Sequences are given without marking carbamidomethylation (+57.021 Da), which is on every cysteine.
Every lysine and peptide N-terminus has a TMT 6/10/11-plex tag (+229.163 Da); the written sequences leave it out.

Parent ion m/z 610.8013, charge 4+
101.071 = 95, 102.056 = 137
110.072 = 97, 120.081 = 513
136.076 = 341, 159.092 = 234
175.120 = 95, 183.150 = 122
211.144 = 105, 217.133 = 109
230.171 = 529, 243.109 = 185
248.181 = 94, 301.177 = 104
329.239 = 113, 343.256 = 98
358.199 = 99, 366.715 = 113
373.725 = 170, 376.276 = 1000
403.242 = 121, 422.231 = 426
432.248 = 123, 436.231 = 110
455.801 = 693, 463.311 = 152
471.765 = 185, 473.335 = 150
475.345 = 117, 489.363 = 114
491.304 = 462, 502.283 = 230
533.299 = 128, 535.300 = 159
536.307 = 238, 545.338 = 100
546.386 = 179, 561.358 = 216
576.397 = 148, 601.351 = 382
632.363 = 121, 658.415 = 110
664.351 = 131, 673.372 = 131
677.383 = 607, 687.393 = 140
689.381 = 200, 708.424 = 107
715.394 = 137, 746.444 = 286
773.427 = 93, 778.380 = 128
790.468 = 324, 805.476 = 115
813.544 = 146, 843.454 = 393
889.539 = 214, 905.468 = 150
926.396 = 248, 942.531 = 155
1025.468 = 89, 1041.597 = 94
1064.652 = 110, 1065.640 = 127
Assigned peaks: 101.071 [Imm-Q], 102.056 [Imm-E], 120.081 [Imm-F], 175.120 [y1], 230.171 [tag ion], 432.248 [b2], 436.231 [y3], 535.300 [y4], 545.338 [b3], 632.363 [b4], 664.351 [y5], 689.381 [b5], 778.380 [y6], 843.454 [b7]
Candidate sequences:
1. AMLSGPGQFAENETNEVNFR (prob. 0.99)
PTMs: only the fixed ones; Chemical formula: C102[13C]4H163N28[15N]O35S; Monoisotopic mass: 2439.1692 Da; Matched intensity: 22%; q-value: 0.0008; Measured neutral mass: 2439.176 Da; Stretches of unproven order: A1-M2, P6-G7, Q8-T14, N18-F19

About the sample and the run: The sample under study is from Rattus norvegicus. The sample: material: adenohypophysis; multiplexed conditions: negative control and GnRH (gonadorelin) treated. The protease used was trypsin. Fragmentation by HCD; spectra measured on Q Exactive HF.